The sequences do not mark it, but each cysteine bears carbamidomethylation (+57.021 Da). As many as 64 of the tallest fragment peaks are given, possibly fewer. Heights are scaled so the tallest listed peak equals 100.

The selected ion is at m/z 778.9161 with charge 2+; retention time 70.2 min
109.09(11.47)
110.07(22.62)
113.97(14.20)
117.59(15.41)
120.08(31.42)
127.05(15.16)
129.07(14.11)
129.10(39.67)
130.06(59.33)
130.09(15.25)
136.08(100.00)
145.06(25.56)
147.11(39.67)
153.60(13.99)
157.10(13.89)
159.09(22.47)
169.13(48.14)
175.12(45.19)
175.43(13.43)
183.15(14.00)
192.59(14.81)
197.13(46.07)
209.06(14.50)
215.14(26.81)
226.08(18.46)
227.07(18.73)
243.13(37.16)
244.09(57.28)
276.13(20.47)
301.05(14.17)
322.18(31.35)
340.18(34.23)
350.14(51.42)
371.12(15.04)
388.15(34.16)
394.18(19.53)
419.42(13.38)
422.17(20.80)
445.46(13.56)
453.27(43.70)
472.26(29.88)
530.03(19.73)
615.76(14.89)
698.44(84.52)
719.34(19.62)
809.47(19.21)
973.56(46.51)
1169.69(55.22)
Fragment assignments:
F immonium 120.08
b2-H2O 127.05
y1-H2O 129.10
y1-NH3 130.09
b2 145.06
y1 147.11
PIE internal 340.18
b4-NH3 371.12
b4 388.15
y6 698.44
y7-NH3 809.47
y8 973.56
y10 1169.69
Peptide call: GSQDPVFQPIEIVK (prob. 0.90)
Chemical formula: C71H113N17O22
Monoisotopic mass: 1555.8246 Da
Matched intensity: 32%
Cleavages seen: 5 of 13
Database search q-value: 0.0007
From protein: Cytochrome c-552/4 domain-containing protein (NITMOv2_3614, A0A0K2GGD7)

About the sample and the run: The sample was sourced from Nitrospira moscoviensis. Enzymatic digestion was performed using trypsin. Instrument: Q Exactive.